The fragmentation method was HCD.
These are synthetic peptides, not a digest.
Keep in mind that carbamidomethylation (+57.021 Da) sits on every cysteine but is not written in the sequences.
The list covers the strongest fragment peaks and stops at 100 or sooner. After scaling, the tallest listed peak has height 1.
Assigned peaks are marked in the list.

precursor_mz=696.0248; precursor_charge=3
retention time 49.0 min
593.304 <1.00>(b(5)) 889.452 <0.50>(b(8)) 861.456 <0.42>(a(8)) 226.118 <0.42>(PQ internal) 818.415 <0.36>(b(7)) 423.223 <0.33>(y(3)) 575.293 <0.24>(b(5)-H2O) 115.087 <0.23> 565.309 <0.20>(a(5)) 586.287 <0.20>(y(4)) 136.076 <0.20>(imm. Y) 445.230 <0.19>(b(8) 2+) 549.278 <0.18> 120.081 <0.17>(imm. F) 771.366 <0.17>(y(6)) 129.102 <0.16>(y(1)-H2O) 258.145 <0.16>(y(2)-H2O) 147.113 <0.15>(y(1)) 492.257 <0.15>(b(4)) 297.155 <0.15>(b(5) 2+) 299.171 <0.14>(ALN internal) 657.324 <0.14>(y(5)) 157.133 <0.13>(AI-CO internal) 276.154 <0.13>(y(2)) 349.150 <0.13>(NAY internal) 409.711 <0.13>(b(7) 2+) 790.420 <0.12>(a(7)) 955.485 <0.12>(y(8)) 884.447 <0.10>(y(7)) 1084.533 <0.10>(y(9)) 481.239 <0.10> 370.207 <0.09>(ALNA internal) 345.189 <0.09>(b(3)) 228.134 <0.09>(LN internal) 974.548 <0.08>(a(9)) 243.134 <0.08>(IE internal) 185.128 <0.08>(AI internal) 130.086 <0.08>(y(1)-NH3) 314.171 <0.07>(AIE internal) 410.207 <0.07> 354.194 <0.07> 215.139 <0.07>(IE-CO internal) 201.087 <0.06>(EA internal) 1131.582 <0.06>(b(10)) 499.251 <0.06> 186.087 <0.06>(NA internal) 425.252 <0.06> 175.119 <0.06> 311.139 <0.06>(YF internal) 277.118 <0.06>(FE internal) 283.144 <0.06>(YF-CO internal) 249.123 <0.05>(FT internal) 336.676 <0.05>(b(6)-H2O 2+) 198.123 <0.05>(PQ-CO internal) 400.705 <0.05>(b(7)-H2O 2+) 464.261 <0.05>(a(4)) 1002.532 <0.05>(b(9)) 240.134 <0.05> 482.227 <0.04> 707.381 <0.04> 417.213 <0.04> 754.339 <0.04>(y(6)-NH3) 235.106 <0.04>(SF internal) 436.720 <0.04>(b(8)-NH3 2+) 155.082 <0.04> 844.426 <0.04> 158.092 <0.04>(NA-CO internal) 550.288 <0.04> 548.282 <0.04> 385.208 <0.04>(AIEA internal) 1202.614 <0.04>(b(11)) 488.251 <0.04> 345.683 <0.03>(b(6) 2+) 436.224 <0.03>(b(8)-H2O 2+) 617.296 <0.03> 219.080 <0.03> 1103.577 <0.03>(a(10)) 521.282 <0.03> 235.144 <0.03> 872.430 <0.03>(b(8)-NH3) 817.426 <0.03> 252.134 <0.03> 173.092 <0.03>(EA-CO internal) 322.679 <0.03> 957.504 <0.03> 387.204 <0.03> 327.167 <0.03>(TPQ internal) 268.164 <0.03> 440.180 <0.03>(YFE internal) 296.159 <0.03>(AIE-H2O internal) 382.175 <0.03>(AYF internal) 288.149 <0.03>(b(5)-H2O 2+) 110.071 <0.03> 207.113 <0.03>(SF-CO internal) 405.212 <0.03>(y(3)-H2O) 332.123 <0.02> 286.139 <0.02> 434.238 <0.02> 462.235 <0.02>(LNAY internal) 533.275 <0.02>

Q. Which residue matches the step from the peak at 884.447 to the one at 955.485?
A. The spacing of 71.038 matches alanine (A), whose residue mass is 71.037.

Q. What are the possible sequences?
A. RTSFTPQAIEALNAYFEK
ID confidence: 99%

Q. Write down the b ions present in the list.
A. b3, b4, b5, b6, b7, b8, b9, b10 and b11.